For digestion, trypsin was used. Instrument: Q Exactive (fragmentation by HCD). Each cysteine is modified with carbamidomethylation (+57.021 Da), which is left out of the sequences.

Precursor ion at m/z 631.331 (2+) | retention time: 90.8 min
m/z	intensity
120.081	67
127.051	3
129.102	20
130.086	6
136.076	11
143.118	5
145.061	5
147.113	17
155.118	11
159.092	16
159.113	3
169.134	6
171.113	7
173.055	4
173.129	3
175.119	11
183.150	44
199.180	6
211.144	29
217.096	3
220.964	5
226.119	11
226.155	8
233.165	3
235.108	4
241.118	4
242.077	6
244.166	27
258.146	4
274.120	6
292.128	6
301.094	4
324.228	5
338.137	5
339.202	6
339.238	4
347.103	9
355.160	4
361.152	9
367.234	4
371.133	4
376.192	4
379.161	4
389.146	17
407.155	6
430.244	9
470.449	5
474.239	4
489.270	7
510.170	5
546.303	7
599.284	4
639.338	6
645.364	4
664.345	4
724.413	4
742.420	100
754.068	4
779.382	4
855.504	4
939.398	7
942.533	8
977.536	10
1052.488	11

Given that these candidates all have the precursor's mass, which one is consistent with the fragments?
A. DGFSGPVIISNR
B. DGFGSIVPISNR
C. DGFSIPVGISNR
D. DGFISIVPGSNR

DGFSIPVGISNR (C). The counts of b and y ions that match are 7 for A, 5 for B, 10 for C and 5 for D.

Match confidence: very high
What each peak is:
175.119 y1
376.192 y3
489.270 y4
546.303 y5
645.364 y6
742.420 y7
855.504 y8
942.533 y9
173.055 b2
407.155 b4
724.413 y7-H2O
389.146 b4-H2O
599.284 b6-H2O
145.061 a2
292.128 a3
379.161 a4
258.146 int GIS
367.234 int IPVG
120.081 immonium F